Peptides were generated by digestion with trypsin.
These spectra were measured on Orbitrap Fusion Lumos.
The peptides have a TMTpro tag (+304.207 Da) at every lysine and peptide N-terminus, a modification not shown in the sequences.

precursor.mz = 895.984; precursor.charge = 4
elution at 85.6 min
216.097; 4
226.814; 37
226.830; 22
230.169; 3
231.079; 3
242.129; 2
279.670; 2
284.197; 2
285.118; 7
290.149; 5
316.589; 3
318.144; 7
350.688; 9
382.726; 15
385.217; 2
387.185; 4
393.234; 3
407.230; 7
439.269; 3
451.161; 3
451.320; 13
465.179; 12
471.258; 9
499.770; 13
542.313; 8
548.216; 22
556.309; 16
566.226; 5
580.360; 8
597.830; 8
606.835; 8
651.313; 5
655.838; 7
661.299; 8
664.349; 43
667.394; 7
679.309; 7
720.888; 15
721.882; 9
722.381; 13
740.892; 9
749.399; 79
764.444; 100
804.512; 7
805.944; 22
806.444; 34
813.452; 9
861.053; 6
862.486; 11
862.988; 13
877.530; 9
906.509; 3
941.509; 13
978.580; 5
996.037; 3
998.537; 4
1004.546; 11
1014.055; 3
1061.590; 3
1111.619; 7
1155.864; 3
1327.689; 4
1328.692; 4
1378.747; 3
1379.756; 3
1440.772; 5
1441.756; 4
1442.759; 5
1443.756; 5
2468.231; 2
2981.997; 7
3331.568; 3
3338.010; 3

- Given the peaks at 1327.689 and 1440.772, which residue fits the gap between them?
  The gap equals 113.083 and corresponds to leucine or isoleucine (L/I), which has a residue mass of 113.084.

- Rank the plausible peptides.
  GHSNIQGLTDLGLLSQSLPGYM[Oxidation]TLPSEK - high, 99%

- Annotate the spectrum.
  216.097 [internal SQ], 284.197 [internal LGL], 318.144 [internal PGY], 350.688 [b4++], 382.726 [y4++], 387.185 [internal GLTD], 407.230 [b5++], 439.269 [y5++], 451.320 [y1], 465.179 [internal PGYM[Oxidation]], 471.258 [b6++], 499.770 [b7++], 556.309 [b8++], 566.226 [internal PGYM[Oxidation]T], 580.360 [y2], 597.830 [b9-H2O++], 606.835 [b9++], 655.838 [b10-NH3++], 664.349 [b10++], 667.394 [y3], 679.309 [internal PGYM[Oxidation]TL], 720.888 [b11++], 721.882 [y10++], 722.381 [y10++ isotope], 740.892 [b12-NH3++], 749.399 [b12++], 764.444 [y4], 805.944 [b13++], 806.444 [b13++ isotope], 813.452 [b5], 862.486 [b14++], 862.988 [b14++ isotope], 877.530 [y5], 941.509 [b6], 978.580 [y6], 998.537 [b7], 1004.546 [b17-H2O++], 1111.619 [b8], 1327.689 [b10], 1328.692 [b10 isotope], 1378.747 [y10-CH4SO], 1379.756 [y10-CH4SO isotope], 1440.772 [b11], 1442.759 [y10], 1443.756 [y10 isotope]

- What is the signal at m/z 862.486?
  The ion observed at m/z 862.486 is b14++. It represents the first 14 residues (GHSNIQGLTDLGLL), charge 2+.

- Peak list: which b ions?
  b4, b5, b6, b7, b8, b9, b10, b11, b12, b13 and b14.

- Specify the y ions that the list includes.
  y1, y2, y3, y4, y5, y6 and y10.